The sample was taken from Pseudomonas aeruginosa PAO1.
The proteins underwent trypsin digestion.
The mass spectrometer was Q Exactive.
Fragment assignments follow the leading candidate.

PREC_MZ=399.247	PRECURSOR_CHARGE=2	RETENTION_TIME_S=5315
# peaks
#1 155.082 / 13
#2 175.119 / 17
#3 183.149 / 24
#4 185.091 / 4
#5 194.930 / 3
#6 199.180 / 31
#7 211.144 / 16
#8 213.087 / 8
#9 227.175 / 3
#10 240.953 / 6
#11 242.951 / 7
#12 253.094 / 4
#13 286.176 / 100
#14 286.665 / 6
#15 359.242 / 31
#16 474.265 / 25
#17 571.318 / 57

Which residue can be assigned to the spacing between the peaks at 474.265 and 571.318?
The residue mass of proline (P) is 97.053, which matches the gap of 97.053.

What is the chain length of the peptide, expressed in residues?
Number of residues: 7.

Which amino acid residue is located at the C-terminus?
R, arginine.

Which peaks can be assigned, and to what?
175.119 [y1], 359.242 [y3], 474.265 [y4], 571.318 [y5], 227.175 [b2], 199.180 [a2], 183.149 [internal-LP-CO], 185.091 [internal-PD-CO], 211.144 [internal-LP], 213.087 [internal-PD]

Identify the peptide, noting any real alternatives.
#1 LLPDLAR [98%]

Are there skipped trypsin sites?
The peptide contains none.

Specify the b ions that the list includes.
b2.